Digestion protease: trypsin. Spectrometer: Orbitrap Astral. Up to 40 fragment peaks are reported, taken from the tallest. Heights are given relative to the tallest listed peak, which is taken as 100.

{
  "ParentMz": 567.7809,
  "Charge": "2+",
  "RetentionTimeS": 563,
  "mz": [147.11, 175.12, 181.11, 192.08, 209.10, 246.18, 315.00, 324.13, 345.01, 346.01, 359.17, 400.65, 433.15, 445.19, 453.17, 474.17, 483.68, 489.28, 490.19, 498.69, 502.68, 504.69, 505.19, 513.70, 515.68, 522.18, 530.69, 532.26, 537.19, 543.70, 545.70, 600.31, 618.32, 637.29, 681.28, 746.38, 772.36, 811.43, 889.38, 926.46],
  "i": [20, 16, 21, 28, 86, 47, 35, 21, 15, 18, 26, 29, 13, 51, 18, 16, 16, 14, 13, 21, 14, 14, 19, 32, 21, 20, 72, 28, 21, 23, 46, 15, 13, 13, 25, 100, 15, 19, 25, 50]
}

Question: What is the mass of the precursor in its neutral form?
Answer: Computed: 1133.547 Da. Method: (m/z − 1.00728) × 2.

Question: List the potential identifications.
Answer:
1. AHDEIAHDVK	firm, 99%

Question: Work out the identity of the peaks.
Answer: 147.11: y1, 181.11: a2, 209.10: b2, 246.18: y2, 324.13: b3, 445.19: b8²⁺, 453.17: b4, 532.26: y9²⁺, 637.29: b6, 811.43: y7, 889.38: b8, 926.46: y8

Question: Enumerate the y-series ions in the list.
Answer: y1, y2, y7, y8 and y9.